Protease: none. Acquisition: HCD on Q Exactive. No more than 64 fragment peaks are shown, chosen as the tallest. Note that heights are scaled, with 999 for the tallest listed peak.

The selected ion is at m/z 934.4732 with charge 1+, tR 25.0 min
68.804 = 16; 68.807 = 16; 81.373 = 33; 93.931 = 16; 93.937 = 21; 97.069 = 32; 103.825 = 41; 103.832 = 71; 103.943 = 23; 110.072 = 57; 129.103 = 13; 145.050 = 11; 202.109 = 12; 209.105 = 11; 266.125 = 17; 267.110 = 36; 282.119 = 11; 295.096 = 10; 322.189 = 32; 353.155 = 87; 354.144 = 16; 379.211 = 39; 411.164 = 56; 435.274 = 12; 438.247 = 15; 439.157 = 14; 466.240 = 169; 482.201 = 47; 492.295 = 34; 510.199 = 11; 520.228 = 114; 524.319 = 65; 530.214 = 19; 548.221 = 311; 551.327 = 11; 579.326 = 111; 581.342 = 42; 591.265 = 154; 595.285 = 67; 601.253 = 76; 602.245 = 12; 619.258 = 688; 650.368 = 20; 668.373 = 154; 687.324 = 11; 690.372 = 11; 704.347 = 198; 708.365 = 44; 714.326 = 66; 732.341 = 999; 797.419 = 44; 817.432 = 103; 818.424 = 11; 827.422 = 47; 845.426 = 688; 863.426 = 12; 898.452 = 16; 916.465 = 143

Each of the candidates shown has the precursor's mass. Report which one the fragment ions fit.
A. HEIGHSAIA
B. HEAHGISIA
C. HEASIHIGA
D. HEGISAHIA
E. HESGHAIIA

E. The matched b and y ions number 5 for A, 5 for B, 4 for C, 6 for D and 11 for E.

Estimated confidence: almost certain, 99%
Peak identities: 524.319: y5, 581.342: y6 +G, 668.373: y7 +S, 797.419: y8 +E, 267.110: b2 +HE, 354.144: b3 +S, 411.164: b4 +G, 548.221: b5 +H, 619.258: b6 +A, 732.341: b7 +I, 845.426: b8 +I, 650.368: y7-H2O, 530.214: b5-H2O, 601.253: b6-H2O, 714.326: b7-H2O, 827.422: b8-H2O, 520.228: a5, 591.265: a6, 704.347: a7, 817.432: a8, 916.465: precursor-H2O, 209.105: int. HA, 266.125: int. GHA, 282.119: int. SGH, 322.189: int. HAI, 353.155: int. SGHA, 379.211: int. GHAI, 435.274: int. HAII, 110.072: Imm-H